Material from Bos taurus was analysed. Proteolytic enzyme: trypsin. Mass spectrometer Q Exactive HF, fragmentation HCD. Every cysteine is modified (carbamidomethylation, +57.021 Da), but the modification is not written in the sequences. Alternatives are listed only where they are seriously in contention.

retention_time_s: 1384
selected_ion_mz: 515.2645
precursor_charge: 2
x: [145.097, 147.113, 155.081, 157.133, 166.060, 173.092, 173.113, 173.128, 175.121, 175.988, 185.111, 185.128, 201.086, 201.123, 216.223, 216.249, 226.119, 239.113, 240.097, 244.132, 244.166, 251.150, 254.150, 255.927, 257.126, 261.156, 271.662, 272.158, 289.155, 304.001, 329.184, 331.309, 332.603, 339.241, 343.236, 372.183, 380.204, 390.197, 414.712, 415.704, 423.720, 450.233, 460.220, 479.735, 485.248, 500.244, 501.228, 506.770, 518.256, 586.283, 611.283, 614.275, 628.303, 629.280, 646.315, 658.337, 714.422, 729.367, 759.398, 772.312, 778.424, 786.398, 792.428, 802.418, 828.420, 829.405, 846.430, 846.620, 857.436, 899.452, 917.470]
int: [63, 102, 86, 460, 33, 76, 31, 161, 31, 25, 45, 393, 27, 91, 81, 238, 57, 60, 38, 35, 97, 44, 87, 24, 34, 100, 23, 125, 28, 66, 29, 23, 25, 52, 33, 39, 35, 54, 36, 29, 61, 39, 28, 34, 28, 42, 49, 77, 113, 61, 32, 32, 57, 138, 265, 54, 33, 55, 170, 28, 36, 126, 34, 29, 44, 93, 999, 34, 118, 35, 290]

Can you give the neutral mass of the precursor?
Neutral mass = 2 × (m/z − 1.00728) = 1028.514 Da.

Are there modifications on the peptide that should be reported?
None.

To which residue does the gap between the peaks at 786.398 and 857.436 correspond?
The gap comes to 71.038. The residue that fits is alanine (A), residue mass 71.037.

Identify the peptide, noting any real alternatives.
{"ATAGAEADVPK": 0.99}

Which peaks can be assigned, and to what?
145.10 = a2; 147.11 = y1; 155.08 = b2-H2O; 173.09 = b2; 226.12 = b3-H2O; 244.13 = b3; 244.17 = y2; 343.24 = y3; 372.18 = b5; 501.23 = b6; 658.34 = y6; 729.37 = y7; 786.40 = y8; 857.44 = y9
Probable co-eluting peptide: LASLQQENK (2+, m/z 515.78): 185.13 = b2; 261.16 = y2; 272.16 = b3; 390.20 = y3; 518.26 = y4; 646.32 = y5; 759.40 = y6; 846.43 = y7; 917.47 = y8